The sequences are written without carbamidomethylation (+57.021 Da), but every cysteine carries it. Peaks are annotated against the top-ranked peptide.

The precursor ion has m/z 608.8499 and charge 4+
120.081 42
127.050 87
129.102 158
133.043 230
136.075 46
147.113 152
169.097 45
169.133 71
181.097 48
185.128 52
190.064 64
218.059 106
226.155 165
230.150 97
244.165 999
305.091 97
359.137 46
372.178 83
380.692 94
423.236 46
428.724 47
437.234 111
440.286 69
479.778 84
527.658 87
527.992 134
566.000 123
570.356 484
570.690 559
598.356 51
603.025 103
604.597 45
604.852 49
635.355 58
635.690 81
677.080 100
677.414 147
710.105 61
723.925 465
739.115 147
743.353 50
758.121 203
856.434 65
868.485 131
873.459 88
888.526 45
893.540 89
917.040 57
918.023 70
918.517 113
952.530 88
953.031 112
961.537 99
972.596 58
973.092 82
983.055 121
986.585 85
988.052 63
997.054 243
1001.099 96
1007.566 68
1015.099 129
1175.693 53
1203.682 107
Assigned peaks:
129.102 y1-H2O
133.043 a1
147.113 y1
169.097 internal PA
190.064 a2
218.059 b2
226.155 y2-H2O
244.165 y2
305.091 b3
372.178 b7-NH3++
380.692 b7++
428.724 b8-NH3++
437.234 b8++
440.286 y4
598.356 y6
604.597 prec-NH3++++
604.852 prec-NH3++++ M+1
677.080 y20+++
677.414 y20+++ M+1
710.105 y21+++
723.925 y15++
739.115 y22+++
743.353 b7-NH3
758.121 y23+++
856.434 b8-NH3
868.485 b17++
873.459 b8
918.023 b18++
918.517 b18++ M+1
952.530 b19-H2O++
953.031 b19-NH3++
961.537 b19++
988.052 b20-H2O++
997.054 b20++
Peptide call: CGSVTVRLIPAPRGTGIVSAPVPK
Conf.: 0.99
Modified residues: only the fixed ones | Formula: C107H186N32O30S | Precursor error: -1.2 ppm | Share of listed intensity explained: 60% | Bond coverage: 13 of 23 | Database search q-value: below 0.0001 | Protein's organism: Trichoplusia ni | Order not fixed by the main ion series: T5-R7, P10-I17, P21-V22

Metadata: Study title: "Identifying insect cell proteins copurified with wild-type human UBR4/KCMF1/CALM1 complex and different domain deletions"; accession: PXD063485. The sample comes from Trichoplusia ni. Sample conditions: strain: High Five cells; material: purified recombinant human UBR4/KCMF1/CALM1 complex with copurified insect proteins; extract: HisTrap affinity and size-exclusion purification. Protease: trypsin. Fragment spectra were generated by HCD and measured on Orbitrap Exploris 480.